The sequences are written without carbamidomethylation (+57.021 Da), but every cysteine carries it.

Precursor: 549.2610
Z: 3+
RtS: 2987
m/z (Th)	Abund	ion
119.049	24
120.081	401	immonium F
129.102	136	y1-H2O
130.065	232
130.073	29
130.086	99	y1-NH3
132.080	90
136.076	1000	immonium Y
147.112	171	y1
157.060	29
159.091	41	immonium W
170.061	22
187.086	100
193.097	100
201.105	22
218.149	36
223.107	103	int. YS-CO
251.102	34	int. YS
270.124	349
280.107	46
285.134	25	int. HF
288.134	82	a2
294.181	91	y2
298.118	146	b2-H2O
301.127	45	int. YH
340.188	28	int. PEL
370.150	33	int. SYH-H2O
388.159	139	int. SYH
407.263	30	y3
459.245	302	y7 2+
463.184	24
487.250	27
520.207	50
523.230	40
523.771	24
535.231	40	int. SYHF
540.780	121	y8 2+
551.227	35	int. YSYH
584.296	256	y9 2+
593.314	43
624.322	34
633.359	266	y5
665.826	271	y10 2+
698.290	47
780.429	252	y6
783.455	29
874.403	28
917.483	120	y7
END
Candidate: EWYSYHFPELFK
Certainty: 99%
Modified residues: none | Mass error: -0.1 ppm | Cleavages seen: 9 of 11 | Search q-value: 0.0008 | Observed mass: 1644.761 Da | Order not fixed by the main ion series: E1-W2, P8-E9

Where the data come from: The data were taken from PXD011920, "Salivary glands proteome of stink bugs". Salivary glands of four mature females per species dissected, sonicated in extraction buffer, centrifuged; reduced, alkylated, 2D Clean-Up Kit, in-solution trypsin digestion; nanoLC-ESI Q Exactive Plus, positive mode. Proteolysis: trypsin. Instrument for these spectra: Q Exactive Plus.